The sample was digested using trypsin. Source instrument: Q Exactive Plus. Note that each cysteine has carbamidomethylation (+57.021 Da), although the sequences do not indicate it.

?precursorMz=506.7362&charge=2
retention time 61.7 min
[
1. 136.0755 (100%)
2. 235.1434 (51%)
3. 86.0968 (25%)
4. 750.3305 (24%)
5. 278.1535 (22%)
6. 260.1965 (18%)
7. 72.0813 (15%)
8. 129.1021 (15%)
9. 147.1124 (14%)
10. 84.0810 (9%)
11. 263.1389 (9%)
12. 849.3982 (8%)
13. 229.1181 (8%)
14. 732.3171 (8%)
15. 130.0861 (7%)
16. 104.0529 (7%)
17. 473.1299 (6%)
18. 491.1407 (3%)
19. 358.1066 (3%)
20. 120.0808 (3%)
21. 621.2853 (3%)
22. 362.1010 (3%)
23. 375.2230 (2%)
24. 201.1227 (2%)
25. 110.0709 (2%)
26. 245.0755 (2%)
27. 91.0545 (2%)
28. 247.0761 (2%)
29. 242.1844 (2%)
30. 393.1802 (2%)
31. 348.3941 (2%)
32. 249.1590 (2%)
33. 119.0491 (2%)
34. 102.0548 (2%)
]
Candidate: YVEDMDLK
Estimated probability: 0.99
Close rivals: none close
Molecular formula: C44H69N9O16S; Monoisotopic mass: 1011.4583 Da; Intensity explained: 88%; Bond coverage: 6 of 7; Precursor neutral mass: 1011.458 Da; Order not shown by the fragments: D4-M5
Fragment ions: y1 +K at 147.1124, y2 +L at 260.1965, y3 +D at 375.2230, y5 +DM at 621.2853, y6 +E at 750.3305, y7 +V at 849.3982, b2 +YV at 263.1389, y1-H2O at 129.1021, y1-NH3 at 130.0861, y2-H2O at 242.1844, y6-H2O at 732.3171, a2 at 235.1434, internal VE-CO at 201.1227, internal VE at 229.1181, internal ED at 245.0755, internal DM at 247.0761, internal DMD at 362.1010, internal EDMD at 491.1407, Imm-V at 72.0813, Imm-K-NH3 at 84.0810, Imm-L/I at 86.0968, Imm-E at 102.0548, Imm-M at 104.0529, Imm-Y at 136.0755